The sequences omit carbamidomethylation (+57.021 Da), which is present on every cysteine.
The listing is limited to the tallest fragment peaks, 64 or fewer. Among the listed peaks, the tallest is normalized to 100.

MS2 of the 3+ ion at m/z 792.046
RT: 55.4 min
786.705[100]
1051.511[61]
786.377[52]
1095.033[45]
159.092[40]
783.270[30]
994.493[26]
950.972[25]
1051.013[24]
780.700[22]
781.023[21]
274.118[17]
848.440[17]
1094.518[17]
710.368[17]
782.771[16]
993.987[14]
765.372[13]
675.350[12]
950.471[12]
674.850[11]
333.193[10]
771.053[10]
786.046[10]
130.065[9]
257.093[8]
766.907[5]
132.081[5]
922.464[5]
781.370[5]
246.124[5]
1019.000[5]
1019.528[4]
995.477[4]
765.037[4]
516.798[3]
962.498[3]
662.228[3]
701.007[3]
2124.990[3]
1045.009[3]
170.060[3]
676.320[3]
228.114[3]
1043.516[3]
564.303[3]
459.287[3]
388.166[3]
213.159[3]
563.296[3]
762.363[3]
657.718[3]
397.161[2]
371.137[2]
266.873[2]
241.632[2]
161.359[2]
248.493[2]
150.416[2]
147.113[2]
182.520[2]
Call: WSNSGM[Oxidation]YLASGGDDKLIMVWK
Est. probability: 99%
Modified residues: oxidation on M6
Formula: C106H160N26O32S2
Share of listed intensity explained: 58%
Source protein: Protein HIRA (HIRA, P54198)
Species: Homo sapiens
Assignments: y1 (147.113), W immonium (159.092), a2 (246.124), b2 (274.118), y2 (333.193), b3-NH3 (371.137), b3 (388.166), y7(2+) (459.287), y8(2+) (516.798), y4 (563.296), b6-NH3 (662.228), y12(2+) (674.850), y12(2+)+i (675.350), y19(3+) (701.007), y13(2+) (710.368), y14(2+) (766.907), precursor-H2O(3+) (786.046), precursor-NH3(3+) (786.377), precursor-NH3(3+)+i (786.705), y15(2+) (848.440), y17(2+) (950.471), y17(2+)+i (950.972), y18(2+) (993.987), y18(2+)+i (994.493), y19(2+) (1051.013), y20(2+) (1094.518)

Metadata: The biological material was derived from Homo sapiens. The enzyme used for digestion was trypsin. Peptides were fragmented with HCD.